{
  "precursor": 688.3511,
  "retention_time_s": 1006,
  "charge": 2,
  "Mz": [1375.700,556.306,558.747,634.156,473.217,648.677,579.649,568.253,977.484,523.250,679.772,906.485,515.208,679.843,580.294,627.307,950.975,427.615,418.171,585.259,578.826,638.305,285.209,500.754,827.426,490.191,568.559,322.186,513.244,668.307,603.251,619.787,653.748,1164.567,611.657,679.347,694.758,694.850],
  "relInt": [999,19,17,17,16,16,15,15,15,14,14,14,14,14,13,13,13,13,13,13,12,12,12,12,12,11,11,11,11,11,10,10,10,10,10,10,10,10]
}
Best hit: RKDEVPAEEFR - 60%
Measured neutral mass: 1374.688 Da
Explained peaks: b2 at 285.209 | y2 at 322.186 | precursor-H2O^2 at 679.347 | precursor-NH3^2 at 679.843 | precursor at 1375.700

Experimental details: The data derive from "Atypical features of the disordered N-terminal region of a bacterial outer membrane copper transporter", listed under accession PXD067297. Organism(s): Caulobacter vibrioides NA1000. Experimental condition: strain: NA1000; medium: PYE. The proteins had been digested by trypsin. Mass spectrometer: timsTOF Pro.